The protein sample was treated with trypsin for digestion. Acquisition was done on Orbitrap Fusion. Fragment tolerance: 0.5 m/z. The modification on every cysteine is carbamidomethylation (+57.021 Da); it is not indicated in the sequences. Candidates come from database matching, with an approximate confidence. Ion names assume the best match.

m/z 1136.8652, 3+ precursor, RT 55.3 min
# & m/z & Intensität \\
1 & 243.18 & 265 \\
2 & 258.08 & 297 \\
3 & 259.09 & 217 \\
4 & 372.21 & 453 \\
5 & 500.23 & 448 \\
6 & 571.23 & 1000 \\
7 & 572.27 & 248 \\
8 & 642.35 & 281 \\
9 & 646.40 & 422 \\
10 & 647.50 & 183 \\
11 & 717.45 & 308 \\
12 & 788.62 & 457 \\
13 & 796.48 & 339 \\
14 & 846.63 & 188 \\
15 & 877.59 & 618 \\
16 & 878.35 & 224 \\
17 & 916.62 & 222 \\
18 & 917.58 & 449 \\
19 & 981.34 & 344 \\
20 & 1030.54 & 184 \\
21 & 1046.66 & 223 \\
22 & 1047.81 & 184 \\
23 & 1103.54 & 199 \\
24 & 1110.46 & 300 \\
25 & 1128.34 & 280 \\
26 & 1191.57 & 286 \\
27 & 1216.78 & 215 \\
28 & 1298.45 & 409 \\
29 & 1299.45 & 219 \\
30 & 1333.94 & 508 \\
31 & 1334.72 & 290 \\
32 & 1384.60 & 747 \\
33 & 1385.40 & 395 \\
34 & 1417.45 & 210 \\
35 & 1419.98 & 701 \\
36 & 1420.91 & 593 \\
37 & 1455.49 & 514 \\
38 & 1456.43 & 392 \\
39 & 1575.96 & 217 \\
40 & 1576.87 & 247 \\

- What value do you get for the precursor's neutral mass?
  The expression (m/z − 1.00728) × 3 evaluates to 3407.574 Da.

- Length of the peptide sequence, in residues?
  The peptide has 32 residues.

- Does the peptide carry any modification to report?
  Yes, modified as follows: acetylation on the N-terminus and oxidation on M9.

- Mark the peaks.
  646.40 → y6
717.45 → y7
846.63 → y8
917.58 → y9
1046.66 → y10
1575.96 → y15
788.62 → y15^2
916.62 → y17^2
981.34 → y18^2
1298.45 → y24^2
1333.94 → y25^2
1384.60 → y26^2
1419.98 → y27^2
1455.49 → y28^2
243.18 → b2
372.21 → b3
500.23 → b4
571.23 → b5
642.35 → b6
1191.57 → b11
796.48 → b8-18
1030.54 → b19^2 or y19^2
572.27 → b5 iso1
647.50 → y6 iso1
1047.81 → y10 iso1
1576.87 → y15 iso1

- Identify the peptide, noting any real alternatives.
  (+42.01)-AEEQAATAM(+15.99)ETSAVEKQPETTTEAEAPSLTTK
Confidence: firm, 99%

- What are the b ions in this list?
  b2, b3, b4, b5, b6 and b11.